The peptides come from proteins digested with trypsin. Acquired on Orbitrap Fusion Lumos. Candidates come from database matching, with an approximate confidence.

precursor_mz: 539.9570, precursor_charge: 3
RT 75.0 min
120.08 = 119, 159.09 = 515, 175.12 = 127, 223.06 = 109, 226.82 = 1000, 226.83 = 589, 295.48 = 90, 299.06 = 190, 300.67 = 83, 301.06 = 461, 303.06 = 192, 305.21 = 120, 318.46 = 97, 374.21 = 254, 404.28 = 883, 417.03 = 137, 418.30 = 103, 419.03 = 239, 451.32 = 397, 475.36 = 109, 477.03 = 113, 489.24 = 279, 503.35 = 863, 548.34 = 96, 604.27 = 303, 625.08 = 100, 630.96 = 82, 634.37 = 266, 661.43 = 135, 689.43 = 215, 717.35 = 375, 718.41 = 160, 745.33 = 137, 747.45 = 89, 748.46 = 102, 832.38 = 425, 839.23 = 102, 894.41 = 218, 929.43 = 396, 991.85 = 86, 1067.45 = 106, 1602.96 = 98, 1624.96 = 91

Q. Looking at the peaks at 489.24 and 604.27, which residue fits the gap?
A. Delta = 115.03; match: aspartate (D) (residue mass 115.03).

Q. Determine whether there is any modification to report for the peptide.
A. Yes, a TMTpro tag on the N-terminus.

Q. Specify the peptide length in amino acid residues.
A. Peptide length = 11 residues.

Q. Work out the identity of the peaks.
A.
- 175.12: y1 +R
- 374.21: y3 +AQ
- 489.24: y4 +D
- 604.27: y5 +D
- 717.35: y6 +L
- 832.38: y7 +D
- 929.43: y8 +P
- 404.28: b1 +(tmtpro)-V
- 503.35: b2 +V
- 689.43: b3 +W
- 475.36: a2
- 661.43: a3
- 159.09: W immonium
- 305.21: intact tag

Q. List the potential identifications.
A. (tmtpro)-VVWPDLDDAQR
How sure: 0.99

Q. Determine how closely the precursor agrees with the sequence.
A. Since the calculated m/z is 539.9567, the error works out to +0.5 ppm.

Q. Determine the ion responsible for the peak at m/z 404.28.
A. That's b1 at m/z 404.28, in other words the first residue (V), charge 1+.